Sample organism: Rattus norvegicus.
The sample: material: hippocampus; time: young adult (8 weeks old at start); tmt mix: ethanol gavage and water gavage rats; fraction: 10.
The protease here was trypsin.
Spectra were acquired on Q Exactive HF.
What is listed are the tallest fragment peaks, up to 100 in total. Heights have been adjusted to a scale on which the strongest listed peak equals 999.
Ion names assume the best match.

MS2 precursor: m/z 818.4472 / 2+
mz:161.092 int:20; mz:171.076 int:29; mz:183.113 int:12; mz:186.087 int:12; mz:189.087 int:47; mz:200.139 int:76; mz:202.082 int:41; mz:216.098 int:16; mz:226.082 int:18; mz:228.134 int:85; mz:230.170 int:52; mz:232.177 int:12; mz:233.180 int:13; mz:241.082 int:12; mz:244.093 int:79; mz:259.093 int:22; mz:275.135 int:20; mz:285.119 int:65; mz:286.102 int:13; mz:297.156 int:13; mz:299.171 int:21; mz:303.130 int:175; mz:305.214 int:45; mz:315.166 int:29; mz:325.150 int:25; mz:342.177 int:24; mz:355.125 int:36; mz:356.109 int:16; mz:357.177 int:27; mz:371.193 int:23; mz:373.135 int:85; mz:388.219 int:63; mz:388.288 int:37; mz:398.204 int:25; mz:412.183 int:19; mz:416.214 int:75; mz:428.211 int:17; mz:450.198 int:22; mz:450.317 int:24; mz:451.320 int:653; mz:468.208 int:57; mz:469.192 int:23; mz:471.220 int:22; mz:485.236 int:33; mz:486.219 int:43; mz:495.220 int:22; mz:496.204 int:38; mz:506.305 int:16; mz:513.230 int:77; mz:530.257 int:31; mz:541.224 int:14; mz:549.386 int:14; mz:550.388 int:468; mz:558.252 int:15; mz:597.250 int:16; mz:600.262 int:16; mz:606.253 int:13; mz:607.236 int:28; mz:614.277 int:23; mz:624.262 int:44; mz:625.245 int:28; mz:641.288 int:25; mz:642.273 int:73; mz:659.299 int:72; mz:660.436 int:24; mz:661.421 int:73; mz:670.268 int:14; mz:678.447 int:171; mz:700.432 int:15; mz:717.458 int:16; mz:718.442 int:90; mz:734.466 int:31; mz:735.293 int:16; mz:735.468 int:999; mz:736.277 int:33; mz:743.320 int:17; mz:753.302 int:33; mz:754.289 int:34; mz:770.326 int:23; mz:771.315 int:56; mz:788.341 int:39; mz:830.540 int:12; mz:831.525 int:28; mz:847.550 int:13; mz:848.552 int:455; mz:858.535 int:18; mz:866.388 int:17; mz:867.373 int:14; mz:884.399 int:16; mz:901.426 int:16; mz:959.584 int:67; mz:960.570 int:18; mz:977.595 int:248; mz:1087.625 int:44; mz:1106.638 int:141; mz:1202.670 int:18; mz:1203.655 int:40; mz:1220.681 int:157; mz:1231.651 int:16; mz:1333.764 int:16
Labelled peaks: 451.320 (y1 +K(+304.21)), 550.388 (y2 +V), 678.447 (y3 +Q), 735.468 (y4 +G), 848.552 (y5 +L), 977.595 (y6 +E), 1106.638 (y7 +E), 1220.681 (y8 +N), 1333.764 (y9 +L), 189.087 (b2 +TS), 303.130 (b3 +N), 416.214 (b4 +L), 530.257 (b5 +N), 659.299 (b6 +E), 788.341 (b7 +E), 901.426 (b8 +L), 660.436 (y3-H2O), 661.421 (y3-NH3), 717.458 (y4-H2O), 718.442 (y4-NH3), 831.525 (y5-NH3), 959.584 (y6-H2O), 960.570 (y6-NH3), 1202.670 (y8-H2O), 1203.655 (y8-NH3), 171.076 (b2-H2O), 285.119 (b3-H2O), 286.102 (b3-NH3), 398.204 (b4-H2O), 513.230 (b5-NH3), 641.288 (b6-H2O), 642.273 (b6-NH3), 770.326 (b7-H2O), 771.315 (b7-NH3), 884.399 (b8-NH3), 161.092 (a2), 275.135 (a3), 388.219 (a4), 186.087 (int(GQ)), 200.139 (int(NL-CO)), 202.082 (int(SN)), 216.098 (int(NE-CO)), 226.082 (int(NE-H2O)), 228.134 (int(NL)), 241.082 (int(EE-H2O)), 244.093 (int(NE)), 259.093 (int(EE)), 297.156 (int(SNL-H2O)), 299.171 (int(LGQ)), 315.166 (int(SNL)), 342.177 (int(NLN)), 355.125 (int(NEE-H2O)), 357.177 (int(LNE)), 373.135 (int(NEE)), 428.211 (int(ELGQ)), 471.220 (int(NLNE)), 486.219 (int(LNEE)), 305.214 (intact tag)
Proposed peptide: TSNLNEELGQVK(+304.21) - very high
Elemental formula: C63[13C]7H119N17[15N]2O25; Precursor mass error: -0.1 ppm; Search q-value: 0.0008; Precursor neutral mass: 1634.880 Da